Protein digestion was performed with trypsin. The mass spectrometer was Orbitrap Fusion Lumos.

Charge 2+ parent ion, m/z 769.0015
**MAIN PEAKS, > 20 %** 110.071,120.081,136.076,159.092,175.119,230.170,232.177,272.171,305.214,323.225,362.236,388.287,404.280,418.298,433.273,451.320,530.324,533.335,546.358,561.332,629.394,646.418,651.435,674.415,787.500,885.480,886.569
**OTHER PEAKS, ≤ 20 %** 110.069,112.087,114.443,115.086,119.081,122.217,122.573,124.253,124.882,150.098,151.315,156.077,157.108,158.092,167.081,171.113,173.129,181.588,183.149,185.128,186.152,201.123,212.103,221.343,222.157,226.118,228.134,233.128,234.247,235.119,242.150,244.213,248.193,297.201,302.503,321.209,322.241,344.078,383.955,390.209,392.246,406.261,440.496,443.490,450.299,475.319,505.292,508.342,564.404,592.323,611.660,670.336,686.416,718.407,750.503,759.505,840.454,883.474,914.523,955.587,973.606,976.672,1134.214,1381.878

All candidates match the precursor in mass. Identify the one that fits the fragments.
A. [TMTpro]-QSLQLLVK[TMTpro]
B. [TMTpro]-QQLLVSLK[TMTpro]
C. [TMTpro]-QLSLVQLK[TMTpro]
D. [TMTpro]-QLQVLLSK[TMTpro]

Selected: B, [TMTpro]-QQLLVSLK[TMTpro]. How many b and y ions does each candidate match? 2 for A, 11 for B, 5 for C and 6 for D.

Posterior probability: 99%
Peak labels:
* 451.320 = y1
* 674.415 = b3
* 305.214 = intact tag
* 561.332 = b2
* 433.273 = b1
* 787.500 = b4
* 651.435 = y3
* 886.569 = b5
* 533.335 = a2
* 646.418 = a3
* 750.503 = y4
* 973.606 = b6
* 955.587 = b6-H2O
* 564.404 = y2
* 976.672 = y6
* 759.505 = a4